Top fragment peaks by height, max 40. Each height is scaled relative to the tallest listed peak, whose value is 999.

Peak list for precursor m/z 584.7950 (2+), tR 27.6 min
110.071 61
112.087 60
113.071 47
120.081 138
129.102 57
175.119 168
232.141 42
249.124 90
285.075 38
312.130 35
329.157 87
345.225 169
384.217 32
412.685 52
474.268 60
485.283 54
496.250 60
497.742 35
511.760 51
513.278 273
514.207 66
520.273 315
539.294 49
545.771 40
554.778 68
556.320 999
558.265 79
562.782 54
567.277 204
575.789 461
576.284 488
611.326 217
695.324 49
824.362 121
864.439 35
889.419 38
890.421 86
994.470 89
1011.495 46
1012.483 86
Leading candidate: EGTNRHELGR (confidence 99%)
Elemental formula: C46H77N19O17
Backbone bonds with an ion: 7 of 9
Taxon: Dehalobacter restrictus
Neutral mass: 1167.575 Da
Interpreted peaks: 110.07: H immonium | 112.09: R-NH3 immonium | 175.12: y1+ | 232.14: y2+ | 345.23: y3+ | 384.22: y6++ | 412.69: b7++ | 474.27: y4+ | 497.74: b9++ | 511.76: y9-NH3++ | 520.27: y9++ | 558.27: b5+ | 575.79: precursor-H2O++ | 576.28: precursor-NH3++ | 611.33: y5+ | 695.32: b6+ | 824.36: b7+ | 864.44: y7-NH3+ | 994.47: b9+

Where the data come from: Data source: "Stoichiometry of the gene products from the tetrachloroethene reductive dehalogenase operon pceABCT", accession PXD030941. This sample is of Dehalobacter restrictus origin. The peptides come from proteins digested with trypsin. Fragmentation: HCD; instrument: Orbitrap Exploris 480.